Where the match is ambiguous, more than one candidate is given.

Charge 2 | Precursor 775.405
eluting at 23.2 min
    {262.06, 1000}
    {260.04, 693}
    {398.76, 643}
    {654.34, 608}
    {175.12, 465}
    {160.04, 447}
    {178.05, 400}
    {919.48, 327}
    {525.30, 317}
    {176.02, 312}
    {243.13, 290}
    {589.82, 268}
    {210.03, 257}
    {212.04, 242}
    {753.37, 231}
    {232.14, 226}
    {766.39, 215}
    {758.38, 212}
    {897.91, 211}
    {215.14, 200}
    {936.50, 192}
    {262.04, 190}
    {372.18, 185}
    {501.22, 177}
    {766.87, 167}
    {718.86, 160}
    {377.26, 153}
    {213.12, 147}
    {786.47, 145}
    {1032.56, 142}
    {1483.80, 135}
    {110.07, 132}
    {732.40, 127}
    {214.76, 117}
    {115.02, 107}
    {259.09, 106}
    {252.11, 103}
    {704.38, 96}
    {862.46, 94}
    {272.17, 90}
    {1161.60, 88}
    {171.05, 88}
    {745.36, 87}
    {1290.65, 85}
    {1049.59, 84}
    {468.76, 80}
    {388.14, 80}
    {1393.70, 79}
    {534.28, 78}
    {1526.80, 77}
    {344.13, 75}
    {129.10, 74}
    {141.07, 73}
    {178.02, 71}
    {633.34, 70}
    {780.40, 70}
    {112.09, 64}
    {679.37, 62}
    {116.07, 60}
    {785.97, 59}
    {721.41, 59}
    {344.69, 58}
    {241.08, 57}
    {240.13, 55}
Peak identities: 175.12 -> y1 | 232.14 -> y2 | 721.41 -> y6 | 936.50 -> y9 | 468.76 -> y9++ | 1049.59 -> y10 | 525.30 -> y10++ | 589.82 -> y11++ | 654.34 -> y12++ | 718.86 -> y13++ | 243.13 -> b2 | 372.18 -> b3 | 501.22 -> b4 | 534.28 -> y4-NH3 | 633.34 -> y5-NH3 | 704.38 -> y6-NH3 | 862.46 -> y8-NH3 | 919.48 -> y9-NH3 | 1032.56 -> y10-NH3 | 1161.60 -> y11-NH3 | 1290.65 -> y12-NH3 | 215.14 -> a2 | 766.39 -> prec-H2O++ | 388.14 -> int EEE | 112.09 -> immonium R-NH3
Likeliest peptide: IEEELGSAAVYRGR
Conf.: confident, 99%
Elemental formula: C66H108N20O23; Share of listed intensity explained: 39%; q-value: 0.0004; Protein match: Enolase (eno, A0A0S4L042); Measured neutral mass: 1548.795 Da

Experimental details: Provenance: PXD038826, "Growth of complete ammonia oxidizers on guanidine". Derived from Candidatus Nitrospira inopinata. Proteins were digested with trypsin. Acquired on Q Exactive HF with HCD.